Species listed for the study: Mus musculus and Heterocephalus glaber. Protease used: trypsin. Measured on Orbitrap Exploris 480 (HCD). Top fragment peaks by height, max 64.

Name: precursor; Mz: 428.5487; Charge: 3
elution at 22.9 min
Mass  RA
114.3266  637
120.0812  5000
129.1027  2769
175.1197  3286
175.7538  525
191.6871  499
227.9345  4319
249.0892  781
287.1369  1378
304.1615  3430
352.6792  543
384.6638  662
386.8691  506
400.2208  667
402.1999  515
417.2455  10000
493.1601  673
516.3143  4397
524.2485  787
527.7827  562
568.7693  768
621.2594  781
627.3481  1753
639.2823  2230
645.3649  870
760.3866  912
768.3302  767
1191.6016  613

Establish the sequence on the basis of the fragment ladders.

At charge 3+, a precursor m/z of 428.5487 gives a neutral mass of 1282.624 Da.

The y ladder begins at 19.018 (water plus a proton) and is read from the C-terminus:
y1 175.1197: +156.1019 = R
y2 304.1615: +129.0418 = E
y3 417.2455: +113.0840 = L/I
y4 516.3143: +99.0688 = V
y5 645.3649: +129.0506 = E
y6 760.3866: +115.0217 = D
Going from the last y ion to the whole peptide (MH+): 523.24 = an unassigned stretch

b series, N-terminal residue first, counted from a proton (1.007):
b? 524.2485: +523.2412 = an unassigned stretch
b? 639.2823: +115.0338 = D
b? 768.3302: +129.0479 = E

So far the sequence reads {523.2412}DEVLER, with masses in place of the unread parts. Mass does not tell L from I, so L stands for either.

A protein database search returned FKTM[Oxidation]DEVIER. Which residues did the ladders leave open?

The gap of 523.2412 is FKTM[Oxidation], calculated 523.246.
Calculated mass 1282.623 Da; observed 1282.624 Da.

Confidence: 0.99
Ion assignments: 175.1197 y1; 304.1615 y2; 417.2455 y3; 516.3143 y4; 645.3649 y5; 760.3866 y6; 524.2485 b4; 639.2823 b5; 768.3302 b6; 384.6638 b6^2; 287.1369 y2-NH3; 400.2208 y3-NH3; 627.3481 y5-H2O; 249.0892 int(TM[Oxidation]); 493.1601 int(TM[Oxidation]DE); 120.0812 immonium F